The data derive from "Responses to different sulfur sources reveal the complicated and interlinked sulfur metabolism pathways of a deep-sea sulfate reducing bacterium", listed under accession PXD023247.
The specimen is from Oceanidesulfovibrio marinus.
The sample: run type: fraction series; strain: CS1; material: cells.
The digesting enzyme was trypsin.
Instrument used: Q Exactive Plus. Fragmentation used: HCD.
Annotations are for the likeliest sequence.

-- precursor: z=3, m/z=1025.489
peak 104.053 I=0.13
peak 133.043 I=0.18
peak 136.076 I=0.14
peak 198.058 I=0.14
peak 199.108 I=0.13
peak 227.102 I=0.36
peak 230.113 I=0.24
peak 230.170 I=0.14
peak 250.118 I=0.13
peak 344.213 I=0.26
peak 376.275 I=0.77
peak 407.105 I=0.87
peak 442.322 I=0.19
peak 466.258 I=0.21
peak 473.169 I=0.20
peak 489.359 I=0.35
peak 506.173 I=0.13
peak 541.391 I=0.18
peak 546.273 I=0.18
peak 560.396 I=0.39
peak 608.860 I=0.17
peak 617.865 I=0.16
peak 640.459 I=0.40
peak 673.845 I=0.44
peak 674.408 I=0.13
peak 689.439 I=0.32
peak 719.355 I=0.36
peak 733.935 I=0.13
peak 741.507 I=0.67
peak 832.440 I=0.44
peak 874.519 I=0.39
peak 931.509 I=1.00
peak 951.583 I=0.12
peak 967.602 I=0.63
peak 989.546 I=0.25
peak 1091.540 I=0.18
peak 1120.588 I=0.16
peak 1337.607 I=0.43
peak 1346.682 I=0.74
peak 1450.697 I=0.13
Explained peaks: 104.053 immonium M; 133.043 immonium C(cam); 136.076 immonium Y; 199.108 int(PE-CO); 227.102 int(PE); 230.170 whole tag; 344.213 b1; 376.275 y1; 407.105 int(C[Carbamidomethyl]MD); 473.169 int(PEMD); 489.359 y2; 506.173 int(VC[Carbamidomethyl]MD); 560.396 y3; 673.845 y10 2+; 689.439 y4; 719.355 b4; 832.440 b5; 874.519 y6; 931.509 b6; 989.546 y7; 1091.540 b7; 1120.588 y8; 1337.607 b9; 1346.682 y10; 1450.697 b10
Candidate: [TMT6plex]-NPYDLVC[Carbamidomethyl]MDIMM[Oxidation]PEMDGQEALK[TMT6plex] (prob. 0.55); or [TMT6plex]-NPYDLVC[Carbamidomethyl]MDIM[Oxidation]MPEMDGQEALK[TMT6plex] (prob. 0.45)
The site of the modification is ambiguous.
Protein: Response regulator (DQK91_01115, A0A6P1ZPW9) | Observed mass: 3073.445 Da